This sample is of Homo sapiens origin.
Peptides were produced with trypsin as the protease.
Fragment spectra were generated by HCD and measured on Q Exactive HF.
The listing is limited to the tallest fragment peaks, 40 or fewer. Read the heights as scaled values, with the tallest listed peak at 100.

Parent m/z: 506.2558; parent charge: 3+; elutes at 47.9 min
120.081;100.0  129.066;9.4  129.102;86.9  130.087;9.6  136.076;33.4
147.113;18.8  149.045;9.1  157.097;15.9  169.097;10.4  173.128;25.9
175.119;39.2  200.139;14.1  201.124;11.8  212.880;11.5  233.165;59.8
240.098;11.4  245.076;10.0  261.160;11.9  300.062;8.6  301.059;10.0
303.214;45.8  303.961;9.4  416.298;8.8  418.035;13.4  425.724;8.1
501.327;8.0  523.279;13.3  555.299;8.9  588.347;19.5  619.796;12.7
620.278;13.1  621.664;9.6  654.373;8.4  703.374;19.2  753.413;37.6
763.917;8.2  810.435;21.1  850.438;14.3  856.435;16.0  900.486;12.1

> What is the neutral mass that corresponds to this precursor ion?
From (m/z − 1.00728) × 3 we get 1515.746 Da.

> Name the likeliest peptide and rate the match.
FLQDYFDGN[Deamidated]LKR
Confidence: 95%

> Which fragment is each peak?
y1 175.119; y2 303.214; y3 416.298; y5 588.347; y6 703.374; y7 850.438; y7²⁺ 425.724; b2 261.160; y3-NH3²⁺ 200.139; y10-H2O²⁺ 619.796; a2 233.165; imm(F) 120.081; imm(Y) 136.076

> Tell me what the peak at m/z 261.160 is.
m/z 261.160 represents b2, namely the first 2 residues (FL), charge 1+.

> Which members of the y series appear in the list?
y1, y2, y3, y5, y6 and y7.

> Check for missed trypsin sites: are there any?
Yes, 1: after K11.